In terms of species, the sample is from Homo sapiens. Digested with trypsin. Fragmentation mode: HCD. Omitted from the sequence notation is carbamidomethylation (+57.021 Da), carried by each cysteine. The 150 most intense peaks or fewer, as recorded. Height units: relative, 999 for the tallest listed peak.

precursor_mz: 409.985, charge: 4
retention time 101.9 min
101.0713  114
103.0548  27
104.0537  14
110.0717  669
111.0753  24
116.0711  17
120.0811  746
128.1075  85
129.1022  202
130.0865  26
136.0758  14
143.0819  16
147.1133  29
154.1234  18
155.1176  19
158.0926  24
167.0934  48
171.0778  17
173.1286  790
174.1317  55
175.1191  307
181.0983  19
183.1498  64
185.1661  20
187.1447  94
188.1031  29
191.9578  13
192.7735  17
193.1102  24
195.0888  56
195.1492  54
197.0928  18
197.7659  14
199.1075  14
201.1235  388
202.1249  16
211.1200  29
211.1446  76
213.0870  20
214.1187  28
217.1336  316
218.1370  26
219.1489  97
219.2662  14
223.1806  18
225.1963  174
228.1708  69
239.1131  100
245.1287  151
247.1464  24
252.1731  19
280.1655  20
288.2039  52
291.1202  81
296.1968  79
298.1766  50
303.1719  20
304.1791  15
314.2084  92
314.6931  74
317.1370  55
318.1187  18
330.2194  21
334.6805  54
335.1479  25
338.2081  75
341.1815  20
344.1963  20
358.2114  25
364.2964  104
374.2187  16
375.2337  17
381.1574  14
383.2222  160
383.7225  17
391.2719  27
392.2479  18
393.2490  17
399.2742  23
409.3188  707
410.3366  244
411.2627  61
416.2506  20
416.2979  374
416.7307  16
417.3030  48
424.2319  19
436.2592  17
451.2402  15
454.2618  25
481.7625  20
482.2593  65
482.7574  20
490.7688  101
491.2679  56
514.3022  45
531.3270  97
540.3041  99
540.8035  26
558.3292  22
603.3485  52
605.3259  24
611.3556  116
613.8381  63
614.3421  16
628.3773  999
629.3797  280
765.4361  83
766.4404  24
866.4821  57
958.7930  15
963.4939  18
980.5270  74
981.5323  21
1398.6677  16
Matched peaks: 175.1191 is y1 +R | 288.2039 is y2 +L | 416.2979 is y3 +K | 531.3270 is y4 +D | 628.3773 is y5 +P | 314.6931 is y5(2+) | 765.4361 is y6 +H | 383.2222 is y6(2+) | 866.4821 is y7 +T | 980.5270 is y8 +N | 490.7688 is y8(2+) | 540.3041 is y9(2+) +V | 613.8381 is y10(2+) +F | 201.1235 is b2 +TV | 314.2084 is b3 +L | 558.3292 is b5 +PF | 158.0926 is y1-NH3 | 399.2742 is y3-NH3 | 514.3022 is y4-NH3 | 611.3556 is y5-NH3 | 374.2187 is y6-H2O(2+) | 963.4939 is y8-NH3 | 481.7625 is y8-H2O(2+) | 482.2593 is y8-NH3(2+) | 605.3259 is y10-NH3(2+) | 296.1968 is b3-H2O | 173.1286 is a2 | 183.1498 is LP-CO internal | 211.1200 is TH-CO internal | 211.1446 is LP internal | 213.0870 is PD internal | 214.1187 is VN internal | 217.1336 is PF-CO internal | 219.1489 is FV-CO internal | 239.1131 is TH internal | 245.1287 is PF internal | 247.1464 is FV internal | 341.1815 is PDK internal | 344.1963 is PFV internal | 358.2114 is LPF internal | 110.0717 is immonium H | 120.0811 is immonium F | 111.0753 is immonium H+i | 174.1317 is a2+i | 202.1249 is b2+i | 218.1370 is PF-CO internal+i | 383.7225 is y6(2+)+i | 417.3030 is y3+i | 482.7574 is y8-NH3(2+)+i | 491.2679 is y8(2+)+i | 540.8035 is y9(2+)+i | 614.3421 is y10(2+)+i | 629.3797 is y5+i | 766.4404 is y6+i | 981.5323 is y8+i
Peptide: TVLPFVNTHPDKLR
How sure: confident
Mods: none
Formula: C75H121N21O20
Explained intensity: 70%
Cleavages seen: 12 of 13
Order not shown by the fragments: T1-V2